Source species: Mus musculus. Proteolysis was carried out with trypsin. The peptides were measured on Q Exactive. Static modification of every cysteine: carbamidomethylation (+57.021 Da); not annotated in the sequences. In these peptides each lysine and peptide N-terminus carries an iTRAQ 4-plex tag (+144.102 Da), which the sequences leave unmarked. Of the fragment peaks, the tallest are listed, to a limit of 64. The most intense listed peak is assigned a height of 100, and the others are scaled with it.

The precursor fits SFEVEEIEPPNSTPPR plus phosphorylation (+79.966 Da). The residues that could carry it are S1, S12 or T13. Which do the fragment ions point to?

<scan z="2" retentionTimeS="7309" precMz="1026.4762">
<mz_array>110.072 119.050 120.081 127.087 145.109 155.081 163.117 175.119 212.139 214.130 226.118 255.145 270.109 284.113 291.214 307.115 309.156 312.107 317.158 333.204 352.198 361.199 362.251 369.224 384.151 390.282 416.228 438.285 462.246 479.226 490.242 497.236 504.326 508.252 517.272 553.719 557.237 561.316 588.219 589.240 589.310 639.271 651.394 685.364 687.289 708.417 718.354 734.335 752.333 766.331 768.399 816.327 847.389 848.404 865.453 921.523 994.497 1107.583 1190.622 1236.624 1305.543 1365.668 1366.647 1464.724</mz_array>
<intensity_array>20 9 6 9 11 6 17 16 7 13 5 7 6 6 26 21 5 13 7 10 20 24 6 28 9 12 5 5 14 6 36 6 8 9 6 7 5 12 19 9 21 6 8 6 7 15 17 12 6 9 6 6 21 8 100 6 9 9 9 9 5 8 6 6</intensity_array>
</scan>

The modification sits at S1, so the peptide is S(ph)FEVEEIEPPNSTPPR. Agreement with b_1 at 312.107, b_3 at 588.219 and y_8 at 865.453 is found for S1 but not for S12. Localization to S1 is in line with b_1 at 312.107, b_3 at 588.219 and y_8 at 865.453; localization to T13 is not.

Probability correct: 0.99
Ion assignments: 175.119 y_1, 369.224 y_3, 768.399 y_7, 865.453 y_8, 994.497 y_9, 1107.583 y_10, 1236.624 y_11, 1365.668 y_12, 1464.724 y_13, 312.107 b_1, 588.219 b_3, 687.289 b_4, 816.327 b_5, 255.145 y_2-NH3, 352.198 y_3-NH3, 361.199 b_2-H3PO4, 490.242 b_3-H3PO4, 589.310 b_4-H3PO4, 718.354 b_5-H3PO4, 847.389 b_6-H3PO4, 284.113 a_1, 309.156 int(PPN), 497.236 int(PPNST), 120.081 immonium F, 145.109 intact tag